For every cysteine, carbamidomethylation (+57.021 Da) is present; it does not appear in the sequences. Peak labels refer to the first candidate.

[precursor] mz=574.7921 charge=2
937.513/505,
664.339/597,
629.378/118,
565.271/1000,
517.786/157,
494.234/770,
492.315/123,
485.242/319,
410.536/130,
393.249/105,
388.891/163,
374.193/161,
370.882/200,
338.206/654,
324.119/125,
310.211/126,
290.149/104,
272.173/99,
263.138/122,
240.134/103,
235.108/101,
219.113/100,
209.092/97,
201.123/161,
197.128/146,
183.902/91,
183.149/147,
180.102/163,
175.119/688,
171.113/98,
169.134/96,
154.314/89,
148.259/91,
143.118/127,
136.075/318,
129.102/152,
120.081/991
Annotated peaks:
  120.081 F immonium
  143.118 internal-VA-28
  171.113 internal-VA
  175.119 y1
  197.128 a2
  290.149 y2
  310.211 a3
  338.206 b3
  485.242 b4
  494.234 y4
  565.271 y5
  664.339 y6
Candidate sequences:
* [Gln->pyro-Glu]-QLLM[Oxidation]VAGFDR [0.99]
Modified residues: cyclisation to pyroglutamate on the N-terminus and oxidation on M4 | Error: +0.1 ppm | Share of listed intensity explained: 60% | Measured neutral mass: 1147.570 Da | Residues whose order the peaks leave open: Q1-L3, G7-F8

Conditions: Cleaved with trypsin. MS instrument: Q Exactive HF.